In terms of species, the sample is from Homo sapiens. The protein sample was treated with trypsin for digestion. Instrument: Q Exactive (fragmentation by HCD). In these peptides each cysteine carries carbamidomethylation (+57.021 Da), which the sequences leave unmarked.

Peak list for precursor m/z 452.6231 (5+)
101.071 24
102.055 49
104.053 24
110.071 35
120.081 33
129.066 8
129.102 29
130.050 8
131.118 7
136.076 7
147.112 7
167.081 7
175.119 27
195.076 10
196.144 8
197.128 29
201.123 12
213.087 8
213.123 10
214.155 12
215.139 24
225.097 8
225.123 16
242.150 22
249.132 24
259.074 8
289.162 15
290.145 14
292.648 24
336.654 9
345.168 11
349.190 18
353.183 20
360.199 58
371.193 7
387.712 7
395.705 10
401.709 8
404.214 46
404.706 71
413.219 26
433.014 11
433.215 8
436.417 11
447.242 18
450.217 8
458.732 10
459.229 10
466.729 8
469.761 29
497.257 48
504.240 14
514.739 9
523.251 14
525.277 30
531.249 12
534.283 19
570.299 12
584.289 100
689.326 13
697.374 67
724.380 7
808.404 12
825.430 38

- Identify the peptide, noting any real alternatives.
  KKMEGDLNEM[+15.9949]EIQLSHANR
Confidence in the match: 0.99
Other candidates: none

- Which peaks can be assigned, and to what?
  101.071 -> imm. Q, 102.055 -> imm. E, 104.053 -> imm. M, 110.071 -> imm. H, 129.102 -> b2²⁺, 175.119 -> y1, 201.123 -> int LS, 214.155 -> int IQ-CO, 225.097 -> int SH, 242.150 -> int IQ, 249.132 -> y4²⁺, 289.162 -> y2, 292.648 -> y5²⁺, 336.654 -> b6-NH3²⁺, 345.168 -> b6²⁺, 349.190 -> y6²⁺, 353.183 -> int EIQ-H2O, 360.199 -> y3, 371.193 -> int EIQ, 401.709 -> b7²⁺, 404.214 -> y7-H2O²⁺, 404.706 -> y7-NH3²⁺, 413.219 -> y7²⁺, 450.217 -> b8-NH3²⁺, 458.732 -> b8²⁺, 469.761 -> y8²⁺, 497.257 -> y4, 514.739 -> b9-NH3²⁺, 523.251 -> b9²⁺, 525.277 -> y9-H2O²⁺, 534.283 -> y9²⁺, 584.289 -> y5, 689.326 -> b6, 697.374 -> y6, 808.404 -> y7-NH3, 825.430 -> y7

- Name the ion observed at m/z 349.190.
  m/z 349.190 represents y6²⁺, namely the last 6 residues (LSHANR), charge 2+.